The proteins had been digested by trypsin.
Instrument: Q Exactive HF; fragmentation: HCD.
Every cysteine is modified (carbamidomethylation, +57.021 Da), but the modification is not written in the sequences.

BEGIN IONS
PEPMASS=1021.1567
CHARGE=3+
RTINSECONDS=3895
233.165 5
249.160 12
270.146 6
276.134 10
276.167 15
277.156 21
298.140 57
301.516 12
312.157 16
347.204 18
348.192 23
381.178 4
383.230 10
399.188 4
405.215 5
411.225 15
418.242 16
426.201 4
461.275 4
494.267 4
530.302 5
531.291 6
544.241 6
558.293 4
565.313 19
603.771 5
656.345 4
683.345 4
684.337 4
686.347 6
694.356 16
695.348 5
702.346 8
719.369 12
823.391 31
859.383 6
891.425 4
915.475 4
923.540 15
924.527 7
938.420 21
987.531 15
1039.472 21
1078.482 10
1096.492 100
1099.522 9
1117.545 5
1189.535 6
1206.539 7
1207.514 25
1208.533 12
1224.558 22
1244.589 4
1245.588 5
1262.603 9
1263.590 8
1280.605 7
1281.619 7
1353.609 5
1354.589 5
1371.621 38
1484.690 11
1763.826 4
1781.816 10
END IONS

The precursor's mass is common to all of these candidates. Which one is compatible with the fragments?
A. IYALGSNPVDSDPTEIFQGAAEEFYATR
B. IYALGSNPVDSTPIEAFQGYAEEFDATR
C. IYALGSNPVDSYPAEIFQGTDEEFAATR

Answer C: IYALGSNPVDSYPAEIFQGTDEEFAATR.

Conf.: 0.99
Labelled peaks: a2 at 249.160, internal FQ at 276.134, y2 at 276.167, b2 at 277.156, internal PAE at 298.140, internal PVD at 312.157, y3 at 347.204, b3 at 348.192, internal PVDS at 399.188, internal YALG at 405.215, internal PAEI at 411.225, y4 at 418.242, internal NPVD at 426.201, b4 at 461.275, internal PAEIF at 558.293, y5 at 565.313, y11-18^2 at 603.771, internal PAEIFQ at 686.347, y6 at 694.356, b7-17 at 702.346, b7 at 719.369, y7 at 823.391, y16^2 at 891.425, y8 at 938.420, y9 at 1039.472, y10-18 at 1078.482, y10 at 1096.492, b11-18 at 1099.522, b11 at 1117.545, y11-18 at 1206.539, y11-17 at 1207.514, y11 at 1224.558, b12-18 at 1262.603, b12-17 at 1263.590, b12 at 1280.605, b12 iso1 at 1281.619, y12-18 at 1353.609, y12-17 at 1354.589, y12 at 1371.621, y13 at 1484.690, y16-18 at 1763.826, y16 at 1781.816